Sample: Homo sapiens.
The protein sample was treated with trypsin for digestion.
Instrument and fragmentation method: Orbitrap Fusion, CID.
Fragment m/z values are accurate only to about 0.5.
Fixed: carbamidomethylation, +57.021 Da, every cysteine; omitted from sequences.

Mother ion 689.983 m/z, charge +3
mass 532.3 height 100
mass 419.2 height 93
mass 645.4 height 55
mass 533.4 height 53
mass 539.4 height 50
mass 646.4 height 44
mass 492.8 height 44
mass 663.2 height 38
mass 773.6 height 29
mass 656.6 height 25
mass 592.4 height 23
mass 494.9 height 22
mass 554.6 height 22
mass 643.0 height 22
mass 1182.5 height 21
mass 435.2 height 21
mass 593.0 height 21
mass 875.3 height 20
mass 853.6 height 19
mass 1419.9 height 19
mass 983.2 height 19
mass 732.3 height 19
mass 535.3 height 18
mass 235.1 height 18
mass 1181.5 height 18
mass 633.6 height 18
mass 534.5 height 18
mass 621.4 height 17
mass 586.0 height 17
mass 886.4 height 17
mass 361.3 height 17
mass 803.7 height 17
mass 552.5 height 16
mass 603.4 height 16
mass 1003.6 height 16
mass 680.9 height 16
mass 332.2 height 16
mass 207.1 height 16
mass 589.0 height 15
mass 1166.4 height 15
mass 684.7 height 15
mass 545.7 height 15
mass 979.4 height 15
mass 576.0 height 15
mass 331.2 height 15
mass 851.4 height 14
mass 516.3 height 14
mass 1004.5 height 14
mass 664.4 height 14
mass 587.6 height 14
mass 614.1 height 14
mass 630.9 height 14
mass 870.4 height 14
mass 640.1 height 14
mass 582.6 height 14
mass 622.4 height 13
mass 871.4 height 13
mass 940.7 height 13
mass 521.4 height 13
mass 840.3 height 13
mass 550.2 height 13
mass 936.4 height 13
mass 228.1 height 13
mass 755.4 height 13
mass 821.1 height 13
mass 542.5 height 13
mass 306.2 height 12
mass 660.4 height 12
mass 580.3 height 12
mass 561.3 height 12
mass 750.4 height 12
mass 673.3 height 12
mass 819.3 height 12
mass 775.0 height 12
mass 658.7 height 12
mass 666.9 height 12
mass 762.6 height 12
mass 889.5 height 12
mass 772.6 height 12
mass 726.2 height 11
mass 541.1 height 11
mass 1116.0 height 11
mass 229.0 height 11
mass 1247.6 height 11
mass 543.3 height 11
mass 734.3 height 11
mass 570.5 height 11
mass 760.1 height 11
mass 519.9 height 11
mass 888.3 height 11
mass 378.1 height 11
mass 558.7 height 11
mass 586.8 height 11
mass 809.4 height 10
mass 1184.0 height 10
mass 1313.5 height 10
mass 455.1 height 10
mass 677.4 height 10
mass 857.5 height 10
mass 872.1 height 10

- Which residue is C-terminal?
  Lysine (K).

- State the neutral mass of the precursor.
  Mass (neutral) 2066.927 Da, computed as (m/z − 1.00728) × 3.

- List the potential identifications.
  SFAEDISADEDDQILSQGK (firm, 99%)

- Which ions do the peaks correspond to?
  * 332.2 = y3 +QGK
* 419.2 = y4 +S
* 532.3 = y5 +L
* 645.4 = y6 +I
* 773.6 = y7 +Q
* 1003.6 = y9 +DD
* 1247.6 = y11 +DE
* 235.1 = b2 +SF
* 306.2 = b3 +A
* 435.2 = b4 +E
* 550.2 = b5 +D
* 663.2 = b6 +I
* 750.4 = b7 +S
* 936.4 = b9 +AD
* 732.3 = b7-H2O

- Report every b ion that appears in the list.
  b2, b3, b4, b5, b6, b7 and b9.

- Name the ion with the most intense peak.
  Peak at m/z 532.3, assigned y5: the last 5 residues (LSQGK), charge 1+.

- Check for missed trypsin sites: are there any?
  Missed sites: 0.

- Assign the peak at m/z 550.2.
  Assignment for m/z 550.2: b5, i.e. the first 5 residues (SFAED), charge 1+.